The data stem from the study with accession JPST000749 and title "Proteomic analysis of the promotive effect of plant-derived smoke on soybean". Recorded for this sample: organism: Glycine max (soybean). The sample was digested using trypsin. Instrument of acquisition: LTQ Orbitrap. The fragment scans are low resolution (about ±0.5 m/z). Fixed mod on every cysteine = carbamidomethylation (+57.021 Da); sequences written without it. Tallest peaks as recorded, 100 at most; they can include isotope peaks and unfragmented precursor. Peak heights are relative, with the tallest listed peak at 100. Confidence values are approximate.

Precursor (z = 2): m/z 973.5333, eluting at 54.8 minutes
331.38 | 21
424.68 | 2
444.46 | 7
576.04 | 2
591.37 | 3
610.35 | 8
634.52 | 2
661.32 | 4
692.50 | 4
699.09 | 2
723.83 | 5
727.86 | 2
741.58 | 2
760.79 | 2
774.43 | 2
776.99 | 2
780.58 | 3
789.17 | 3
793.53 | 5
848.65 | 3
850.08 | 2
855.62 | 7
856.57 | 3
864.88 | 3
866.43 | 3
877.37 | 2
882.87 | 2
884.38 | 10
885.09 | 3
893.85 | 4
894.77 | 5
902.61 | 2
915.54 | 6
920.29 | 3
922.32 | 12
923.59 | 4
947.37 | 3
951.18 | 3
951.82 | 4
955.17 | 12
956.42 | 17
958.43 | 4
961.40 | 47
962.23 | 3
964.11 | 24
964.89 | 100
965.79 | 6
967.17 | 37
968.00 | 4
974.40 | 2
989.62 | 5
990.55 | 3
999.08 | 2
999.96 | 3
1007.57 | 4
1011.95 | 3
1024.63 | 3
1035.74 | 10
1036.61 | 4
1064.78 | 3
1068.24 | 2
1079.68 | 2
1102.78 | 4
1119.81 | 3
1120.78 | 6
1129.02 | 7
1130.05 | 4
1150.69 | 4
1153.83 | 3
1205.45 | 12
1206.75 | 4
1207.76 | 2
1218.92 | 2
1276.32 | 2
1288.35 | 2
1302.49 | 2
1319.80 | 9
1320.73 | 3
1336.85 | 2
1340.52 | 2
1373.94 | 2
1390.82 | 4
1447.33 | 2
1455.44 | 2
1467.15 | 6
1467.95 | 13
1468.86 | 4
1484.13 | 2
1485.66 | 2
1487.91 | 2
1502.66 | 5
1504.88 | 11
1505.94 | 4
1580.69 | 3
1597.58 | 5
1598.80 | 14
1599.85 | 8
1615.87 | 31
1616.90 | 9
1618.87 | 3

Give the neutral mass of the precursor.
Mass (neutral) 1945.052 Da, computed as (m/z − 1.00728) × 2.

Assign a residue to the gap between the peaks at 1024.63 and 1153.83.
That is a gap of 129.20, so it matches glutamate (E) (residue mass 129.04).

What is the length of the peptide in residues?
Residues: 18.

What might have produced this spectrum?
QSLINANGIIETTFLPSK (prob. 99%)

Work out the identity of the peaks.
331.38	y3
444.46	y4
591.37	y5
610.35	b6-NH3
692.50	y6
780.58	b8-H2O
793.53	y7
922.32	y8
964.89	precursor-H2O^2
1007.57	b10-NH3
1024.63	b10
1035.74	y9
1036.61	y9 iso1
1153.83	b11
1319.80	y12
1320.73	y12 iso1
1390.82	y13
1487.91	y14-NH3
1504.88	y14
1505.94	y14 iso1
1598.80	b15-NH3
1615.87	b15
1616.90	b15 iso1

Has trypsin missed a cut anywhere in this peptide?
It has none.